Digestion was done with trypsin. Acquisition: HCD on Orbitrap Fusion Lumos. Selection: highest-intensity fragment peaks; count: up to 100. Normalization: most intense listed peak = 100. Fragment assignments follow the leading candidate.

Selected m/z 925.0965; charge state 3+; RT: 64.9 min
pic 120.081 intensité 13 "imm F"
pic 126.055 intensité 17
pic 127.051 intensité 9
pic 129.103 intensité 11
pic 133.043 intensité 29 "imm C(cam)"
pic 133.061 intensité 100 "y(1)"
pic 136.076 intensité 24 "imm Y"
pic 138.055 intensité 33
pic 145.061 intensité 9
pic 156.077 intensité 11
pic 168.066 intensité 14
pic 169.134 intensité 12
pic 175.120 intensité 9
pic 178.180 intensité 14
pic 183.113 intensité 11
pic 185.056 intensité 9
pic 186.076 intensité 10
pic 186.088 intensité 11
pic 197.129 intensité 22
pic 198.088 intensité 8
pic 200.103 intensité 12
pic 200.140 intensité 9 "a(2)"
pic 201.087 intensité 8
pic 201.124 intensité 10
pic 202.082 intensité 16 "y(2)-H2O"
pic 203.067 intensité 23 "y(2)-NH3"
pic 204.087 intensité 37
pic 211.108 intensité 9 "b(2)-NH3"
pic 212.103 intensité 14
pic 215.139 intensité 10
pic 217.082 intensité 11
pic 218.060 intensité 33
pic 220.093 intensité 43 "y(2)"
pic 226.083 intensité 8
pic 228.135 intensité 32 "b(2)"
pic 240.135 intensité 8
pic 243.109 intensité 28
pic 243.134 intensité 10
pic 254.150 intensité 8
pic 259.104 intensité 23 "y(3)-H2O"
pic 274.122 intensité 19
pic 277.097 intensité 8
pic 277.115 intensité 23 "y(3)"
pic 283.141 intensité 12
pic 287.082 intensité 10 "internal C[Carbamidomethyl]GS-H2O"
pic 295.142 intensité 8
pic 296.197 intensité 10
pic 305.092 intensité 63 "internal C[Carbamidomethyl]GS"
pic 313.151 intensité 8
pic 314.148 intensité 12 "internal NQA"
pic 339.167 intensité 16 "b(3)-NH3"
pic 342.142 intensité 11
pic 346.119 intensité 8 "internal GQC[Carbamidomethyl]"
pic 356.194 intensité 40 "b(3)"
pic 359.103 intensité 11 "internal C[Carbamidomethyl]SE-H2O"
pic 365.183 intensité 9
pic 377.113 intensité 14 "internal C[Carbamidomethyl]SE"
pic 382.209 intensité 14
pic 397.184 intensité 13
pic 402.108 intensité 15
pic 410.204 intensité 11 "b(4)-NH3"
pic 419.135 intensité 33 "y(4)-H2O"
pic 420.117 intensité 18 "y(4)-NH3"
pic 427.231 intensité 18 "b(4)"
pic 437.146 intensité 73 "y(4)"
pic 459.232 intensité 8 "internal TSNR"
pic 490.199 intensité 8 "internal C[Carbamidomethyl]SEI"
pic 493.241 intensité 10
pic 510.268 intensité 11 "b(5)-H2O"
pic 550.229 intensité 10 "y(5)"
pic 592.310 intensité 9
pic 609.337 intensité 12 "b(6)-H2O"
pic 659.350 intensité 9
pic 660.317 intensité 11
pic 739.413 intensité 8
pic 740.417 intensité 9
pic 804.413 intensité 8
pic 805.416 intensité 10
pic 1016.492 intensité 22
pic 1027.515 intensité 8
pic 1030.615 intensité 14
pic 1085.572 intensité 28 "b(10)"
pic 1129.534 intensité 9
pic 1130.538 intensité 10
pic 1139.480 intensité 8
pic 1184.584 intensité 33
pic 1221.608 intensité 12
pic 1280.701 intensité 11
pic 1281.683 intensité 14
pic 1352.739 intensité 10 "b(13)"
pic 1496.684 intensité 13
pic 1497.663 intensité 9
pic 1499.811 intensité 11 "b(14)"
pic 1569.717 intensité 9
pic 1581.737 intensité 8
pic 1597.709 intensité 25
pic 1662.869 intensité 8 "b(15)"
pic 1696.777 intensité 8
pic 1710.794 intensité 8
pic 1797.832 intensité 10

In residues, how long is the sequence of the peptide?
Number of residues: 25.

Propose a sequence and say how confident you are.
LNQATVTSNRPGLFYGQC[Carbamidomethyl]SEIC[Carbamidomethyl]GSN (99%)

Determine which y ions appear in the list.
y1, y2, y3, y4 and y5.

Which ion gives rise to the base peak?
mz=133.061; ion=y(1); description=the last residue (N), charge 1+

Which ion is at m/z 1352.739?
The annotation at m/z 1352.739 is b(13), which stands for the first 13 residues (LNQATVTSNRPGL), charge 1+.